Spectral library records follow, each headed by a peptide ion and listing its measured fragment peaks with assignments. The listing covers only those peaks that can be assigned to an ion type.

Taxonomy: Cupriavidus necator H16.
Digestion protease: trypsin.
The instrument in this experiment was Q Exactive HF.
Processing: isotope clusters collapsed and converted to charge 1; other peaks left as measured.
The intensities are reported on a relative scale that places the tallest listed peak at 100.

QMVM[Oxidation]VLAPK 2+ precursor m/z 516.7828
#1 101.071:25 <a1>
#2 101.108:8 <Imm-K>
#3 104.053:10 <Imm-M>
#4 129.102:70 <y1-H2O>
#5 130.086:22 <y1-NH3>
#6 147.113:43 <y1>
#7 219.116:11 <int VM[Oxidation]-CO>
#8 226.156:16 <y2-H2O>
#9 232.111:19 <a2>
#10 244.166:100 <y2>
#11 247.111:17 <int VM[Oxidation]>
#12 260.106:9 <b2>
#13 315.202:26 <y3>
#14 342.148:18 <b3-NH3>
#15 360.192:9 <int M[Oxidation]VL>
#16 428.286:9 <y4>
#17 488.195:8 <b4-H2O>
#18 489.185:11 <b4-NH3>
#19 527.356:10 <y5>
#20 674.397:9 <y6>
#21 709.464:11 <y7-CH4SO>
#22 771.396:11 <b7-H2O>
How sure: very strong, 99%